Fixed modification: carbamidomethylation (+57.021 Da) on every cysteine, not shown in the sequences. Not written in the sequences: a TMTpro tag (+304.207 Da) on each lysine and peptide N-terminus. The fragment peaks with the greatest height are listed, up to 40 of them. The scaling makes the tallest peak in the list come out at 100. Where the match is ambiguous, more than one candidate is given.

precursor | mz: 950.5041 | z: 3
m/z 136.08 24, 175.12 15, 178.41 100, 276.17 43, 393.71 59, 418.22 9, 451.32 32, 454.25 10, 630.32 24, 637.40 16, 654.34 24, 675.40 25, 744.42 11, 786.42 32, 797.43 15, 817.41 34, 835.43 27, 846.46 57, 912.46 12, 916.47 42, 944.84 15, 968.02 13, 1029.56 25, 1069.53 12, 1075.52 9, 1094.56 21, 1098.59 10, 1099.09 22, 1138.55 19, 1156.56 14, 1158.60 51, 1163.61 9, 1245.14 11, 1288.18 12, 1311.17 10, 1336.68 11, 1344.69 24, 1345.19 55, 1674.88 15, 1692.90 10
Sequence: GYEYVLEPSPVSLPLDRPQETR
Probability: 0.90
Modifications: only the fixed ones
Backbone bonds with an ion: 9 of 21
Protein match: RCC1-like G exchanging factor-like protein (RCC1L, Q96I51)
Protein positions: 154-175
Protein's organism: Homo sapiens
Measured neutral mass: 2848.490 Da
Order not fixed by the main ion series: G1-E3, P8-D16, P18-E20
Fragment assignments: 393.71 (y6(2+)) | 846.46 (y15(2+)) | 1158.60 (b7) | 276.17 (y2) | 916.47 (b5) | 817.41 (b4) | 786.42 (y6) | 1029.56 (b6) | 654.34 (b3) | 136.08 (immonium Y) | 630.32 (y5) | 1099.09 (y19(2+)+i) | 1094.56 (y9-NH3) | 1674.88 (y15-NH3) | 175.12 (y1) | 944.84 (precursor-NH3(3+)) | 1098.59 (y19(2+))
Another precursor seems to contribute: EAGICYASIAM(ox)ATDYDCWK (3+), giving 451.32 (y1) | 637.40 (y2) | 675.40 (b4) | 797.43 (y3) | 835.43 (b5) | 912.46 (y4) | 1069.53 (b7) | 1075.52 (y5) | 1156.56 (b8)

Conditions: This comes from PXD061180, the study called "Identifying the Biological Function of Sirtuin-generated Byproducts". The sample originates from Homo sapiens. Sample conditions: strain: HCT116; material: cell lysate; extract: soluble fraction after 48-58 °C heat gradient; multiplexed treatments: water control, O-acetyl-ADP-ribose, ADP-ribose, nicotinamide, NAD, AMP (1 mM each). The proteins underwent trypsin digestion. Instrument: Orbitrap Fusion Lumos, HCD.